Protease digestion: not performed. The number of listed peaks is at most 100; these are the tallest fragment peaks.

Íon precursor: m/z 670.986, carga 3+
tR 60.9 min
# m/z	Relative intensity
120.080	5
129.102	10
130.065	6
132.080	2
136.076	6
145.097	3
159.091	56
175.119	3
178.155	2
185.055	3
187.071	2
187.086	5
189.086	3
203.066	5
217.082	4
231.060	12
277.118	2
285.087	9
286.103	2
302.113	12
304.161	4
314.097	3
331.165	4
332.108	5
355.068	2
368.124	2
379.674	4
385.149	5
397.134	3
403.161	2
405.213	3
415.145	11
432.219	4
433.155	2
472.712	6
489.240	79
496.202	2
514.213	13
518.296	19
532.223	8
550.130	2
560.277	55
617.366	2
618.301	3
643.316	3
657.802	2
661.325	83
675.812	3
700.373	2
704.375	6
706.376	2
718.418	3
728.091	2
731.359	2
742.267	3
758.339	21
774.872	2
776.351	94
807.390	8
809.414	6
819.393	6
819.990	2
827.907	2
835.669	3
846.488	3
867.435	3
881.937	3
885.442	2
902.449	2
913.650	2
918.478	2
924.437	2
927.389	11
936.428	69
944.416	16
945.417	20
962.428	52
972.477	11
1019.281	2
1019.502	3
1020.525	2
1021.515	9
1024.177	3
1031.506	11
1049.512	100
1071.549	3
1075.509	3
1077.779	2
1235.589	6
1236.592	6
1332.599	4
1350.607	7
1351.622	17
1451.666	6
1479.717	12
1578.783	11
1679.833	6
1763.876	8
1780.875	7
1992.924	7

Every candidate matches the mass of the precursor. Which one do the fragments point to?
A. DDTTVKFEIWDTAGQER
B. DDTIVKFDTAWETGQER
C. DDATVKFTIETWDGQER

A, i.e. DDTTVKFEIWDTAGQER. Totals of matched b and y ions: 27 for A, 8 for B and 6 for C.

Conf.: 99%
Assignments: 120.080: F immonium | 159.091: W immonium | 175.119: y1 | 189.086: int. DT-CO | 203.066: a2 | 217.082: int. DT | 231.060: b2 | 277.118: int. FE | 302.113: int. WD | 304.161: y2 | 314.097: b3-H2O | 331.165: y6(2+) | 332.108: b3 | 379.674: y7-H2O(2+) | 385.149: int. WDT-H2O | 403.161: int. WDT | 405.213: int. KFE | 415.145: b4-H2O | 432.219: y3 | 433.155: b4 | 472.712: y8-H2O(2+) | 489.240: y4 | 514.213: b5-H2O | 518.296: int. KFEI | 532.223: b5 | 560.277: y5 | 618.301: b10(2+) | 643.316: y6-H2O | 661.325: y6 | 675.812: b11(2+) | 731.359: y12-H2O(2+) | 758.339: y7-H2O | 776.351: y7 | 807.390: b7 | 881.937: y15-H2O(2+) | 936.428: b8 | 944.416: y8-H2O | 962.428: y8 | 1021.515: a9 | 1031.506: b9-H2O | 1049.512: b9 | 1075.509: y9 | 1235.589: b10 | 1236.592: b10 isotope | 1332.599: b11-H2O | 1350.607: b11 | 1351.622: y11 | 1451.666: b12 | 1479.717: y12 | 1578.783: y13 | 1679.833: y14 | 1780.875: y15